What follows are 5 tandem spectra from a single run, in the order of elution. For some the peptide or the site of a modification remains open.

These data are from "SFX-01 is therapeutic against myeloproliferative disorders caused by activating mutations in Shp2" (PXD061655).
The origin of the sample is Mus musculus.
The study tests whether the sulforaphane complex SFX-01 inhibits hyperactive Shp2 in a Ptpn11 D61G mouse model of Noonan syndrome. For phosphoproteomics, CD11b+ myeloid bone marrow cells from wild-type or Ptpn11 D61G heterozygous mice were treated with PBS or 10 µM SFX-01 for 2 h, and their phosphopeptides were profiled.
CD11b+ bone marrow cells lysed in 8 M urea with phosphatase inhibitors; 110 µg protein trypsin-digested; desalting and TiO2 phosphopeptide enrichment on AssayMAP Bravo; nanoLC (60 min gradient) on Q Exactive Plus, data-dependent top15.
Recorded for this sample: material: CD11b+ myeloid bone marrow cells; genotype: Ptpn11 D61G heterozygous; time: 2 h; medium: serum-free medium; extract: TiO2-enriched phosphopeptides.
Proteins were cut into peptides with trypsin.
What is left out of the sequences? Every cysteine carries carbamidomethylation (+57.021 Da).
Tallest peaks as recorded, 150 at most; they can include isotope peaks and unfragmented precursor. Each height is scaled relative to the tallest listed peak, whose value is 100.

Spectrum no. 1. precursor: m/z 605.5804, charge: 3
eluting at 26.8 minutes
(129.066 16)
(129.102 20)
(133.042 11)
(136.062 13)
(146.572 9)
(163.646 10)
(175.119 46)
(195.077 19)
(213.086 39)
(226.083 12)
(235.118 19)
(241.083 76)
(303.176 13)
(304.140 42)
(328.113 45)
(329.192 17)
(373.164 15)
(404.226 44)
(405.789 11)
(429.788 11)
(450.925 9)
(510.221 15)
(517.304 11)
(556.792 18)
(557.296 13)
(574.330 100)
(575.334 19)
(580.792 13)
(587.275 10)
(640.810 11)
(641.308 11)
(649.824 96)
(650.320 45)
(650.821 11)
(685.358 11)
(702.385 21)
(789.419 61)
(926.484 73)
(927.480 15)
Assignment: (pyro)-QESCS(ph)PHHSQGLTQR (fairly high)
Theoretical neutral mass: 1813.7203 Da; Share of listed intensity explained: 59%; Cleavages seen: 11 of 14; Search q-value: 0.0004
Annotated peaks:
ion	m/z
imm. C(cam)	133.04
y1	175.12
a2	213.09
int PH	235.12
b2	241.08
y2	303.18
b3	328.11
y3	404.23
y4	517.30
y5	574.33
y5 isotope	575.33
y10²⁺	580.79
y6-NH3	685.36
y6	702.39
y7	789.42
y8	926.48
y8 isotope	927.48

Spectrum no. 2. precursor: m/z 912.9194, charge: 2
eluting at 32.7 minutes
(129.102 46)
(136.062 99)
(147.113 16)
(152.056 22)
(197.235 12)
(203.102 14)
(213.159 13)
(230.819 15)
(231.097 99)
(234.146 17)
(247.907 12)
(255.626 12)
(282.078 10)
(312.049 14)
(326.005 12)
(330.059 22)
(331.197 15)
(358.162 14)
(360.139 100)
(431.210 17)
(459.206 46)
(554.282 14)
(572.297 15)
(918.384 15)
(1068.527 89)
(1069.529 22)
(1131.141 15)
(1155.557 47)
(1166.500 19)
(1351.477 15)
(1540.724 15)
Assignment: TEEVLSPDGSPSKS(ph)PSK (low) / TEEVLSPDGSPS(ph)KSPSK (very low) / TEEVLSPDGS(ph)PSKSPSK (very low)
The doubt is over which residue is modified.
Annotated peaks, assuming the first:
ion	m/z
y1-H2O	129.10
y1	147.11
a2	203.10
int VL	213.16
b2	231.10
y2	234.15
y3	331.20
int EEV	358.16
b3	360.14
a4	431.21
b4	459.21
b5-H2O	554.28
b5	572.30
y11-H3PO4	1068.53
y11-H3PO4 isotope	1069.53
y12-H3PO4	1155.56
y11	1166.50

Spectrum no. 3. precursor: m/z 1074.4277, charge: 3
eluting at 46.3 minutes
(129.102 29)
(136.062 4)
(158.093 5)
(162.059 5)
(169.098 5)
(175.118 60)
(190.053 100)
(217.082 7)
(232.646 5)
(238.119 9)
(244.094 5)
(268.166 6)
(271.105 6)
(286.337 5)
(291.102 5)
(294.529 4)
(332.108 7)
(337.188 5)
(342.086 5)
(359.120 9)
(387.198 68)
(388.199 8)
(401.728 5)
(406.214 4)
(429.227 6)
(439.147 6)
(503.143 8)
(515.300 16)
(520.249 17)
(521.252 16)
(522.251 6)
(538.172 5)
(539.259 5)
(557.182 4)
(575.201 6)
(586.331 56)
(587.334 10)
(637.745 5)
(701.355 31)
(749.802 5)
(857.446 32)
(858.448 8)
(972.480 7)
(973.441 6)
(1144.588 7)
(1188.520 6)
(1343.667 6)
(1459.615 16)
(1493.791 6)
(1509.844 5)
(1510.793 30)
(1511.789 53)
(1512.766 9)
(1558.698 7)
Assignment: (ac)-M(ox)TDDQDCAAELEKVDSSS(ph)EDGVDAKPDR (very low) / (ac)-M(ox)TDDQDCAAELEKVDS(ph)SSEDGVDAKPDR (very low) / (ac)-M(ox)TDDQDCAAELEKVDSS(ph)SEDGVDAKPDR (very low)
The doubt is over which residue is modified.
Annotated peaks, assuming the first:
ion	m/z
y1-NH3	158.09
a1	162.06
y1	175.12
b1	190.05
int TD	217.08
int DQ	244.09
b2	291.10
int TDD	332.11
int DDQ	359.12
y3	387.20
y3 isotope	388.20
y8²⁺	429.23
b4-H2O	503.14
y4	515.30
y5	586.33
y5 isotope	587.33
y6	701.36
y8	857.45
y8 isotope	858.45
y9	972.48
y14-H3PO4	1459.62
y15-H3PO4	1558.70

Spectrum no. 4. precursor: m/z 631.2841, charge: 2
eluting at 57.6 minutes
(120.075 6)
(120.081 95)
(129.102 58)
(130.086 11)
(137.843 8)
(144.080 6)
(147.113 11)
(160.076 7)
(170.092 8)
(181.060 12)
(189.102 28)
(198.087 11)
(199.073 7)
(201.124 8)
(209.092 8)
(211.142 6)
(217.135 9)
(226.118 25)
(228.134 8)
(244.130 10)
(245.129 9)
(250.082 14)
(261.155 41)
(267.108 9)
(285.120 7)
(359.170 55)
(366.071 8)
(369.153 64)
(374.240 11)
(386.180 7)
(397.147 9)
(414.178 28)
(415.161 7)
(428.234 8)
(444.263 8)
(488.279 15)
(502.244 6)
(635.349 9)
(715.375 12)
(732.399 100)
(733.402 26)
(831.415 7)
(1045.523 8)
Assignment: QSS(ph)FPFNLNK (low) / QS(ph)SFPFNLNK (low)
The doubt is over which residue is modified.
Annotated peaks, assuming the first:
ion	m/z
imm. F	120.08
y1-H2O	129.10
y1-NH3	130.09
y1	147.11
b2-H2O	198.09
b2-NH3	199.07
int FP-CO	217.14
int NL	228.13
y2-NH3	244.13
int FP	245.13
y2	261.16
b3-H3PO4	285.12
int PFN	359.17
b3-NH3	366.07
y3	374.24
y4	488.28
y5	635.35
y6-NH3	715.38
y6	732.40
y6 isotope	733.40

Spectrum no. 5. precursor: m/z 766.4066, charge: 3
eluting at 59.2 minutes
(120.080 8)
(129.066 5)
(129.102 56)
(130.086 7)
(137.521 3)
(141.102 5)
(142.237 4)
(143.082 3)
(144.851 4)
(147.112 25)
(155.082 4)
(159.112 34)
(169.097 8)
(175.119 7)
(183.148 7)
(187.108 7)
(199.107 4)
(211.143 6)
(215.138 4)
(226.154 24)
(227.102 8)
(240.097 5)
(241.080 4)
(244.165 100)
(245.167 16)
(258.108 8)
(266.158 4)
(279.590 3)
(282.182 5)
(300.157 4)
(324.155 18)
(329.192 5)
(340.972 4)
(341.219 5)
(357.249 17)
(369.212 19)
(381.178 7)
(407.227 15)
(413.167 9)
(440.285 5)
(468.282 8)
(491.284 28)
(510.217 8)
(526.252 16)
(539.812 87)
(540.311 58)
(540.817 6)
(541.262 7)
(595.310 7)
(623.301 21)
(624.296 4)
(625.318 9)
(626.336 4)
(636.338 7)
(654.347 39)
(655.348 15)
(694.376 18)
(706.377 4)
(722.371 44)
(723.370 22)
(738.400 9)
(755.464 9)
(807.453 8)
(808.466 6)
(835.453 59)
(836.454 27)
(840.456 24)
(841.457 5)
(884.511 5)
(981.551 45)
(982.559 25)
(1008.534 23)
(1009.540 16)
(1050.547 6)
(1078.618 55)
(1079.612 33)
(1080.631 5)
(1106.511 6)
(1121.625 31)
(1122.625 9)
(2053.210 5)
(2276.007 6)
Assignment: SVS(ph)LVKDEPALPPEGELVLPK (low) / S(ph)VSLVKDEPALPPEGELVLPK (very low)
The doubt is over which residue is modified.
Annotated peaks, assuming the first:
ion	m/z
y1-H2O	129.10
y1-NH3	130.09
y1	147.11
a2	159.11
b2-H2O	169.10
int LP-CO	183.15
b2	187.11
int EP-CO	199.11
int LP	211.14
y2-H2O	226.15
int EP	227.10
y2	244.17
y2 isotope	245.17
int PAL	282.18
int GEL	300.16
int PPE	324.16
y6-NH3²⁺	341.22
y3	357.25
b4-H3PO4	369.21
int PPEG	381.18
int DEPA	413.17
b5-H3PO4	468.28
y9²⁺	491.28
int PPEGE	510.22
int PEGEL	526.25
y10²⁺	539.81
y10²⁺ isotope	540.31
y10²⁺ 2nd isotope	540.82
int PPEGEL	623.30
int PEGELV	625.32
y7	755.46
b8-H3PO4	840.46
b8-H3PO4 isotope	841.46
y8	884.51
y9	981.55
y9 isotope	982.56
b10-H3PO4	1008.53
b10-H3PO4 isotope	1009.54
y10	1078.62
b10	1106.51
b11-H3PO4	1121.63
b11-H3PO4 isotope	1122.63